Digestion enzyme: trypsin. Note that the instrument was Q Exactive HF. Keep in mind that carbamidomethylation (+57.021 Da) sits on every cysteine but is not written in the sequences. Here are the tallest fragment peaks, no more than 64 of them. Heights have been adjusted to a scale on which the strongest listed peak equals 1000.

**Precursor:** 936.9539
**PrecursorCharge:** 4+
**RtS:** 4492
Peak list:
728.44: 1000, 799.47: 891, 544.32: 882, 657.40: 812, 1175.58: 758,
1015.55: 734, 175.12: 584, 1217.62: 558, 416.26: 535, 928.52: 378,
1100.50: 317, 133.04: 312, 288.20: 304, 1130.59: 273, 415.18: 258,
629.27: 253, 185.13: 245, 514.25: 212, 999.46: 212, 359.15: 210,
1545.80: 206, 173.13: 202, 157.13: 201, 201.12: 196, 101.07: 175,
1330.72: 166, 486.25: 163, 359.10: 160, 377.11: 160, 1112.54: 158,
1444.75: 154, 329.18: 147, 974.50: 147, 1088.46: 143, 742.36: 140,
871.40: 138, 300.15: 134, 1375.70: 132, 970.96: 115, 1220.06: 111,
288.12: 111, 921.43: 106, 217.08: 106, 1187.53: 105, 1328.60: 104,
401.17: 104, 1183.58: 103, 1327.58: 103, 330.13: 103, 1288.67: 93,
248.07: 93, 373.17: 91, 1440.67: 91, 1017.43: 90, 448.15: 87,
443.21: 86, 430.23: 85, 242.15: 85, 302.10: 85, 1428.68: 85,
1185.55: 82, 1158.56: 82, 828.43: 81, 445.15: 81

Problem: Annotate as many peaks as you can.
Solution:
  101.07 imm. Q
  133.04 imm. C(cam)
  157.13 a2
  173.13 internal-SL-CO
  175.12 y1
  185.13 b2
  201.12 internal-SL
  217.08 internal-SE
  242.15 internal-QI
  248.07 internal-CS
  288.12 internal-SEA
  288.20 y2
  300.15 b3
  302.10 internal-ADD
  330.13 internal-DDV
  359.10 internal-CSE-H2O
  359.15 internal-VGSD
  373.17 internal-AAET
  377.11 internal-CSE
  401.17 internal-ADDV
  415.18 b4
  416.26 y3
  443.21 internal-DVDL
  445.15 internal-DDVD
  448.15 internal-CSEA
  486.25 a5
  514.25 b5
  544.32 y4
  629.27 b6
  657.40 y5
  728.44 y6
  742.36 b7
  799.47 y7
  871.40 b8
  921.43 b17++
  928.52 y8
  970.96 b18++
  999.46 b9
  1015.55 y9
  1100.50 b21++
  1112.54 b10
  1158.56 y10-NH3
  1175.58 y10
  1183.58 b11
  1185.55 b23++
  1220.06 b24-H2O++
  1288.67 y11
  1375.70 y12
  1545.80 y14

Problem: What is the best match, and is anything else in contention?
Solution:
1. LADDVDLEQIAAETHGYVGSDVASLCSEAALQQIR (very high, 99%)

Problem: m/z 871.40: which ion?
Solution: That's b8 at m/z 871.40, in other words the first 8 residues (LADDVDLE), charge 1+.